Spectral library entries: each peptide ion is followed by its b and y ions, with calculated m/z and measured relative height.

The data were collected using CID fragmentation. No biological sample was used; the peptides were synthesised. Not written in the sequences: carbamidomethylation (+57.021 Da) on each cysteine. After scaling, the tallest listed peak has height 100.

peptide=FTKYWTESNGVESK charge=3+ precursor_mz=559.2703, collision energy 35
231.632 = 6 "y4^2"
234.145 = 22 "y2"
249.123 = 20 "b2"
317.164 = 6 "y6^2"
360.680 = 18 "y7^2"
363.187 = 25 "y3"
377.218 = 10 "b3"
414.208 = 27 "b6^2"
425.201 = 10 "y8^2"
462.256 = 18 "y4"
475.725 = 24 "y9^2"
478.729 = 71 "b7^2"
519.277 = 55 "y5"
522.245 = 27 "b8^2"
568.765 = 4 "y10^2"
579.267 = 24 "b9^2"
607.777 = 10 "b10^2"
633.320 = 49 "y6"
650.296 = 10 "y11^2"
657.312 = 8 "b11^2"
714.344 = 100 "y12^2"
720.352 = 94 "y7"
721.833 = 41 "b12^2"
726.361 = 24 "b5"
764.868 = 65 "y13^2"
827.409 = 20 "b6"
849.395 = 31 "y8"
950.443 = 10 "y9"
956.451 = 18 "b7"
1043.483 = 4 "b8"

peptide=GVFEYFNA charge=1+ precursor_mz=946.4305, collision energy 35
304.166 = 2 "b3"
351.166 = 2 "y3"
433.208 = 6 "b4"
514.230 = 14 "y4"
596.271 = 41 "b5"
643.272 = 7 "y5"
743.340 = 100 "b6"
790.341 = 21 "y6"
857.383 = 43 "b7"

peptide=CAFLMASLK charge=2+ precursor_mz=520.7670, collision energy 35
232.075 = 22 "b2"
260.197 = 3 "y2"
347.229 = 8 "y3"
379.143 = 37 "b3"
405.233 = 4 "y7^2"
418.266 = 17 "y4"
492.228 = 20 "b4"
549.307 = 30 "y5"
623.268 = 6 "b5"
662.391 = 44 "y6"
694.305 = 4 "b6"
781.337 = 3 "b7"
809.459 = 100 "y7"
880.496 = 4 "y8"
894.421 = 3 "b8"

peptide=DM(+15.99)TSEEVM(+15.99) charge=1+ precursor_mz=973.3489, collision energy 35
364.117 = 2 "b3"
451.149 = 2 "b4"
523.207 = 3 "y4"
580.192 = 3 "b5"
610.239 = 7 "y5"
709.234 = 34 "b6"
711.287 = 15 "y6"
808.303 = 100 "b7"

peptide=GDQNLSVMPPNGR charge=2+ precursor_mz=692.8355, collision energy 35
443.236 = 2 "y4"
528.241 = 8 "b5"
540.289 = 100 "y5"
606.811 = 2 "y11^2"
615.273 = 4 "b6"
664.325 = 28 "y12^2"
671.329 = 32 "y6"
714.342 = 8 "b7"
770.398 = 7 "y7"
845.382 = 42 "b8"
857.430 = 18 "y8"
942.435 = 2 "b9"
970.514 = 2 "y9"
1084.557 = 1 "y10"
1153.531 = 2 "b11"

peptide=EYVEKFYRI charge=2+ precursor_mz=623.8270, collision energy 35
288.203 = 6 "y2"
293.113 = 16 "b2"
363.719 = 9 "y5^2"
392.182 = 6 "b3"
428.240 = 6 "y6^2"
451.266 = 30 "y3"
477.774 = 31 "y7^2"
521.224 = 6 "b4"
558.280 = 100 "b8^2"
559.306 = 52 "y8^2"
598.335 = 80 "y4"
649.319 = 2 "b5"
726.430 = 51 "y5"
796.388 = 6 "b6"
855.472 = 55 "y6"
954.541 = 19 "y7"
959.451 = 2 "b7"

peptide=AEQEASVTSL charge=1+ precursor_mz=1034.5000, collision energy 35
320.182 = 2 "y3"
329.146 = 33 "b3"
458.188 = 16 "b4"
506.282 = 4 "y5"
529.225 = 35 "b5"
577.319 = 8 "y6"
616.257 = 43 "b6"
706.362 = 6 "y7"
715.326 = 100 "b7"
816.373 = 86 "b8"
834.420 = 16 "y8"
903.405 = 94 "b9"
963.463 = 2 "y9"

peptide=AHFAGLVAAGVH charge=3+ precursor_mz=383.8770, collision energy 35
156.077 = 24 "y1"
156.587 = 2 "y3^2"
192.106 = 2 "y4^2"
227.624 = 34 "y5^2"
255.145 = 6 "y2"
277.158 = 30 "y6^2"
299.161 = 8 "b6^2"
312.167 = 50 "y3"
333.700 = 2 "y7^2"
348.695 = 71 "b7^2"
356.172 = 4 "b3"
362.211 = 7 "y8^2"
397.730 = 2 "y9^2"
419.732 = 51 "b9^2"
448.243 = 5 "b10^2"
454.241 = 100 "y5"
484.230 = 2 "b5"
553.309 = 5 "y6"
597.314 = 46 "b6"
696.383 = 29 "b7"
767.420 = 4 "b8"

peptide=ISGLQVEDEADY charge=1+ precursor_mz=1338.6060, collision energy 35
499.287 = 2 "b5"
598.356 = 11 "b6"
727.398 = 13 "b7"
741.257 = 3 "y6"
840.326 = 15 "y7"
842.425 = 22 "b8"
968.384 = 6 "y8"
971.468 = 27 "b9"
1042.505 = 41 "b10"
1081.468 = 1 "y9"
1138.490 = 8 "y10"
1157.532 = 100 "b11"
1225.522 = 2 "y11"

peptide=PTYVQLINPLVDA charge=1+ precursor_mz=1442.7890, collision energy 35
461.239 = 4 "b4"
514.287 = 3 "y5"
589.298 = 11 "b5"
628.330 = 4 "y6"
702.382 = 33 "b6"
815.466 = 46 "b7"
854.498 = 4 "y8"
929.509 = 67 "b8"
982.557 = 4 "y9"
1026.562 = 11 "b9"
1081.625 = 1 "y10"
1139.646 = 28 "b10"
1238.714 = 100 "b11"
1244.688 = 2 "y11"
1353.741 = 52 "b12"

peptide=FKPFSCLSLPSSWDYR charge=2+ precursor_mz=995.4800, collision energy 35
338.182 = 13 "y2"
453.209 = 2 "y3"
512.248 = 1 "y8^2"
639.289 = 2 "y4"
676.339 = 1 "b12^2"
692.322 = 4 "y11^2"
726.321 = 3 "y5"
735.838 = 2 "y12^2"
767.354 = 4 "b6"
769.379 = 3 "b13^2"
813.353 = 3 "y6"
857.898 = 65 "y14^2"
880.439 = 11 "b7"
908.424 = 1 "b15^2"
910.405 = 100 "y7"
921.946 = 10 "y15^2"
967.471 = 14 "b8"
1023.489 = 15 "y8"
1080.555 = 35 "b9"
1110.521 = 24 "y9"
1177.607 = 2 "b10"
1223.605 = 9 "y10"
1264.639 = 2 "b11"
1351.672 = 1 "b12"
1383.636 = 9 "y11"
1470.668 = 10 "y12"
1537.751 = 1 "b13"
1617.737 = 2 "y13"
1652.778 = 18 "b14"
1714.789 = 26 "y14"
1815.841 = 2 "b15"

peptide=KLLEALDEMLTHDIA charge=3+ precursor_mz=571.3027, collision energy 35
456.755 = 2 "b8^2"
522.737 = 6 "y9^2"
556.273 = 6 "y5"
579.279 = 8 "y10^2"
629.342 = 6 "b11^2"
669.357 = 4 "y6"
697.871 = 8 "b12^2"
755.385 = 63 "b13^2"
811.927 = 100 "b14^2"
912.504 = 2 "b8"

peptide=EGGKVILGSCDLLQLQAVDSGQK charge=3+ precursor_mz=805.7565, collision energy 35
332.193 = 9 "y3"
372.188 = 1 "b4"
416.712 = 4 "y8^2"
419.225 = 22 "y4"
421.243 = 3 "b9^2"
471.256 = 4 "b5"
473.254 = 6 "y9^2"
501.258 = 1 "b10^2"
534.252 = 63 "y5"
537.283 = 10 "y10^2"
558.771 = 6 "b11^2"
584.340 = 19 "b6"
593.825 = 10 "y11^2"
615.313 = 21 "b12^2"
633.320 = 45 "y6"
650.367 = 4 "y12^2"
671.855 = 15 "b13^2"
697.424 = 27 "b7"
704.357 = 72 "y7"
707.880 = 6 "y13^2"
735.885 = 49 "b14^2"
754.446 = 7 "b8"
787.896 = 100 "y14^2"
792.427 = 60 "b15^2"
831.412 = 3 "y15^2"
832.416 = 64 "y8"
841.478 = 6 "b9"
856.456 = 46 "b16^2"
859.923 = 7 "y16^2"
891.975 = 52 "b17^2"
916.465 = 13 "y17^2"
941.509 = 63 "b18^2"
945.500 = 48 "y9"
973.007 = 4 "y18^2"
999.022 = 45 "b19^2"
1001.508 = 7 "b10"
1022.541 = 4 "y19^2"
1042.538 = 21 "b20^2"
1071.049 = 6 "b21^2"
1073.559 = 36 "y10"
1086.588 = 9 "y20^2"
1115.099 = 3 "y21^2"
1116.535 = 6 "b11"
1135.078 = 36 "b22^2"
1143.610 = 1 "y22^2"
1186.643 = 12 "y11"
1229.620 = 13 "b12"
1299.727 = 1 "y12"
1342.703 = 9 "b13"
1470.762 = 3 "b14"